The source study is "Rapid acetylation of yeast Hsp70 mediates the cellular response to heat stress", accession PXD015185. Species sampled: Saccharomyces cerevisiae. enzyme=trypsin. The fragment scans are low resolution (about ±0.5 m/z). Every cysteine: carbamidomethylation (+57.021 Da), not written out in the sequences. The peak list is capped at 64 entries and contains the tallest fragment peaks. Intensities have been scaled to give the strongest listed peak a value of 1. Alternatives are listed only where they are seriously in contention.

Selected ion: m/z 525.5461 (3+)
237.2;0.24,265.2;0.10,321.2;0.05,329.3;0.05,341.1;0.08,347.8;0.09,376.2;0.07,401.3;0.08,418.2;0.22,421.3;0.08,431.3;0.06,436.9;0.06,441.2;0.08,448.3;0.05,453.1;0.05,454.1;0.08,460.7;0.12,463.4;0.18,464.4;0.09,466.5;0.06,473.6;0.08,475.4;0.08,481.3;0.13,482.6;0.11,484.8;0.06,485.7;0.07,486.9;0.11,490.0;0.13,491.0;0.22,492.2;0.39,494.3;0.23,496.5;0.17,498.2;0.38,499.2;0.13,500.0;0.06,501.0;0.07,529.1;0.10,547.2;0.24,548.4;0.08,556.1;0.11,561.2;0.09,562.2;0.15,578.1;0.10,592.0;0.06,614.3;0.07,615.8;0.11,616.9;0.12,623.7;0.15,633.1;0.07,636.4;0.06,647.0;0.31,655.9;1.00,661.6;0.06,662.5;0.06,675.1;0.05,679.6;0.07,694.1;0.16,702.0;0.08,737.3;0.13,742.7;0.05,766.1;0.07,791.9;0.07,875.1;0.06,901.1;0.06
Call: TYKDEEDM(+15.99)ENER (confidence 0.99)
Mods: oxidation on M8
Precursor error: -2.4 ppm
Bonds covered: 7 of 11
Protein match: U3 small nucleolar RNA-associated protein 20 (UTP20, P35194)
Taxon: Saccharomyces cerevisiae
Ions assigned: {"418.2": "y3", "547.2": "y4", "694.1": "y5", "347.8": "y5(2+)", "655.9": "y10(2+)", "737.3": "y11(2+)", "492.2": "y11(3+)", "766.1": "b6", "441.2": "b7(2+)", "636.4": "b10(2+)", "529.1": "y4-H2O", "647.0": "y10-H2O(2+)", "376.2": "b3-NH3", "548.4": "y4 M+1"}